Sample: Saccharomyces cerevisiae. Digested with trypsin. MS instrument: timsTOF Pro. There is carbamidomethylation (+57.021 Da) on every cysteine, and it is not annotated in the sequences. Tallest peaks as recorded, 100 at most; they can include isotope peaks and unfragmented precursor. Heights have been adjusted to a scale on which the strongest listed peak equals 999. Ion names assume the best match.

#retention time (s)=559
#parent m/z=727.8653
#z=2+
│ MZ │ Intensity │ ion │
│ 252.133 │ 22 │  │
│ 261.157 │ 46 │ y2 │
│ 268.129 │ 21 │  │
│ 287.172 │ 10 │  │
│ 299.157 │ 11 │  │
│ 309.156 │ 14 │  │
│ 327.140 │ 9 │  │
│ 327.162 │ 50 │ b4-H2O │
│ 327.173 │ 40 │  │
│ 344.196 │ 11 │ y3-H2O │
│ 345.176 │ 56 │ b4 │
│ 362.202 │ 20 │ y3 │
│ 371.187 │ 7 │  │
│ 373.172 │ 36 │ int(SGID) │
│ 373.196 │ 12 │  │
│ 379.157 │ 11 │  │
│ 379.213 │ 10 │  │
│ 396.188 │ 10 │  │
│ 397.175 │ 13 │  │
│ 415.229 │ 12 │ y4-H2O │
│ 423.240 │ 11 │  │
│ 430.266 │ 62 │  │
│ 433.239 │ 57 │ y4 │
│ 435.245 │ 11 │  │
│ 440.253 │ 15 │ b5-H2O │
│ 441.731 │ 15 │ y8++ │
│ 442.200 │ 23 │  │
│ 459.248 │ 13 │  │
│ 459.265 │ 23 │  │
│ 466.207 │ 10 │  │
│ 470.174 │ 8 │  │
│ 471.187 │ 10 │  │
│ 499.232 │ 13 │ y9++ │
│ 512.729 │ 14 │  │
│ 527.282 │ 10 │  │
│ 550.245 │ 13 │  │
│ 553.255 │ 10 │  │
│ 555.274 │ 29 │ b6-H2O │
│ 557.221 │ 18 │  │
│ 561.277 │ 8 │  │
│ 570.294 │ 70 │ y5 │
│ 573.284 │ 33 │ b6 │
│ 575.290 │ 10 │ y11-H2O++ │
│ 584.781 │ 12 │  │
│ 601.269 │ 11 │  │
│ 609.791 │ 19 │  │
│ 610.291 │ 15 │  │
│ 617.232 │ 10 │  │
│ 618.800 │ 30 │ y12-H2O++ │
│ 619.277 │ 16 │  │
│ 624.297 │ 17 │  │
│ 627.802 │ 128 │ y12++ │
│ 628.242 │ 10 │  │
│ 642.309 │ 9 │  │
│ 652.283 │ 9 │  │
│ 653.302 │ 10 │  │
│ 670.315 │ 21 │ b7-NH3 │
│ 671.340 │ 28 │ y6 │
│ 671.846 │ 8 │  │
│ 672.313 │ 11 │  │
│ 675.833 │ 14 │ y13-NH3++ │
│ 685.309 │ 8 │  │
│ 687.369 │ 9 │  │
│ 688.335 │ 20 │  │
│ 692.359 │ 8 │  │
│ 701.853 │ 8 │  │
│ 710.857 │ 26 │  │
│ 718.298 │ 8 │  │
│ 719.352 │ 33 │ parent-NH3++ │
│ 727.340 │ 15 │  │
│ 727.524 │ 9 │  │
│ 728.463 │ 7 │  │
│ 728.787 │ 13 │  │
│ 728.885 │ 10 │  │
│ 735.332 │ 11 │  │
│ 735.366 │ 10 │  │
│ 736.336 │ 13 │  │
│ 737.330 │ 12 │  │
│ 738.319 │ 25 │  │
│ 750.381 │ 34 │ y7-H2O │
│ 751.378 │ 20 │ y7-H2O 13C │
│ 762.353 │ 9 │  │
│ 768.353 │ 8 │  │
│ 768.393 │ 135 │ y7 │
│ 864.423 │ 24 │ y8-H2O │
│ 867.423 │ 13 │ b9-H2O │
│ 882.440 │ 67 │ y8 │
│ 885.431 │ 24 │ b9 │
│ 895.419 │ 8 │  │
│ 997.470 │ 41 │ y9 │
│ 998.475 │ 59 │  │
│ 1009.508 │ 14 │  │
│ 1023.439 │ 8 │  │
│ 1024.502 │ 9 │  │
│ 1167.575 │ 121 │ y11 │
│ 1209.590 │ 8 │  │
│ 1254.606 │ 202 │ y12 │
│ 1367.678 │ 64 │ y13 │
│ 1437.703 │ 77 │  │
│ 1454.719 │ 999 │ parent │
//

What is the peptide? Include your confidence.
SLSGIDNPTHATNK
Confidence: confident, 99%